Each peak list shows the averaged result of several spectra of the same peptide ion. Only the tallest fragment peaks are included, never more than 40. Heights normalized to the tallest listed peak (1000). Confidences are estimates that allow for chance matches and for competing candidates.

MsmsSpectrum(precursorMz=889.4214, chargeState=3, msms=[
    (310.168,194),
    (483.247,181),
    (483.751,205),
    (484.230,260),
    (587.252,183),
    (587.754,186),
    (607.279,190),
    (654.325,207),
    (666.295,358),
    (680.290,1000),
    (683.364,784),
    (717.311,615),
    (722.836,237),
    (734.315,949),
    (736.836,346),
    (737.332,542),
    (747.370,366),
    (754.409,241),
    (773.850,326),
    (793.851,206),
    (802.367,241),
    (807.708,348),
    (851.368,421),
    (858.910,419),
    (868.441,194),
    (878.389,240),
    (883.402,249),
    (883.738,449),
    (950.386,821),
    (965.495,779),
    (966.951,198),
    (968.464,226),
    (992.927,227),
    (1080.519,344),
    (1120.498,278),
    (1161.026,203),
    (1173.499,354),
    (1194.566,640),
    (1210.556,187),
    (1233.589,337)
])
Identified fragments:
310.168,y2
683.364,y5
754.409,y6
868.441,y7
965.495,y8
483.247,y8++
1080.519,y9
1194.566,y10
654.325,y11++
747.370,y12++
966.951,y16++
734.315,b6
1173.499,b10
587.252,b10++
680.290,b11++
736.836,b12++
793.851,b13++
851.368,b14++
883.402,prec-H2O+++
883.738,prec-NH3+++
483.751,y8++ isotope
587.754,b10++ isotope
737.332,b12++ isotope
Best match: TGYHFQPPMNWINDPNAPLYYK
How sure: 0.90
Theoretical neutral mass: 2665.2424 Da
Intensity explained: 63%
Bonds covered: 10 of 21

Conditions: Derived from Zea mays. The fragments were produced by CID.